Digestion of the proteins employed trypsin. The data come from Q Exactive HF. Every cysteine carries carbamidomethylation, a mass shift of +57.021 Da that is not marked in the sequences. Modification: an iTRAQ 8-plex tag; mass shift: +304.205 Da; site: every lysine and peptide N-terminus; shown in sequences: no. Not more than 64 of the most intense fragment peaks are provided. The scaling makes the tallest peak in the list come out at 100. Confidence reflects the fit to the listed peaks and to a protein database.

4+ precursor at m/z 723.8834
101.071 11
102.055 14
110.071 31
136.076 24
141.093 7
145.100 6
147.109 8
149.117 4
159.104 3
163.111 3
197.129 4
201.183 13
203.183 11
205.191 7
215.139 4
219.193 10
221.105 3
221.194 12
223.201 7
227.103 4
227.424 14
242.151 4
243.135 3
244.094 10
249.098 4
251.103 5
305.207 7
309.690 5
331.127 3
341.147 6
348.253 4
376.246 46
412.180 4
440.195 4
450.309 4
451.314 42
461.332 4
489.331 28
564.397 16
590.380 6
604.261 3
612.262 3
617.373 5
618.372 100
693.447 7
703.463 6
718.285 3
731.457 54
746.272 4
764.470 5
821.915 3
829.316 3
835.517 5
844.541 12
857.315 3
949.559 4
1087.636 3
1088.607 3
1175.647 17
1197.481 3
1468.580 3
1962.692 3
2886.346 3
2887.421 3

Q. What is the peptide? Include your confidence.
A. AIELLQDYSDQHPENAAEIK, 0.99

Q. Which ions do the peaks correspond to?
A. immonium Q 101.071 | immonium E 102.055 | immonium H 110.071 | immonium Y 136.076 | internal-PE 227.103 | internal-QD 244.094 | internal-YS 251.103 | a1 348.253 | b1 376.246 | internal-PENA 412.180 | y1 451.314 | a2 461.332 | b2 489.331 | y2 564.397 | a3 590.380 | internal-PENAAE 612.262 | b3 618.372 | y3 693.447 | a4 703.463 | b4 731.457 | y4 764.470 | y12 2+ 821.915 | y5 835.517 | b5 844.541 | y6 949.559 | b7 1087.636 | y8 1175.647